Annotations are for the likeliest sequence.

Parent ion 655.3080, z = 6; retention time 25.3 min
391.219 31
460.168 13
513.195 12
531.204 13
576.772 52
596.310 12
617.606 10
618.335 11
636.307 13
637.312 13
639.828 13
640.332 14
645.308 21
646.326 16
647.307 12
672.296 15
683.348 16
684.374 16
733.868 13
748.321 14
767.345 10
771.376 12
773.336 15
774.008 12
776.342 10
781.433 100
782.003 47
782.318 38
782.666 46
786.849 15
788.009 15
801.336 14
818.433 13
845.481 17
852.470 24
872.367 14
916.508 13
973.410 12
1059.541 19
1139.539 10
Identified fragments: 596.310: y11 2+; 618.335: y5; 639.828: y12 2+; 640.332: y12 2+ M+1; 683.348: y13 2+; 733.868: y14 2+; 767.345: b6; 788.009: b21 3+; 845.481: y7; 916.508: y8
Suggested sequence: ESREQHQHSDLDSNQTHSSGTVTSSSSTANIDDLKK
Match probability: 90%
Formula: C156H252N52O67 | Calculated mass: 3925.7910 Da | Precursor mass error: +3.4 ppm | Explained intensity: 17% | Cleavages seen: 9 of 35 | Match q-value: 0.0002

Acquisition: Organisms in this study: Homo sapiens and Mus musculus. Sample conditions: strain: hiPSC-derived induced neurons; material: induced neurons; time: 3 weeks; extract: postsynaptic density fraction. Digest: trypsin. Recorded with HCD fragmentation (instrument: Q Exactive).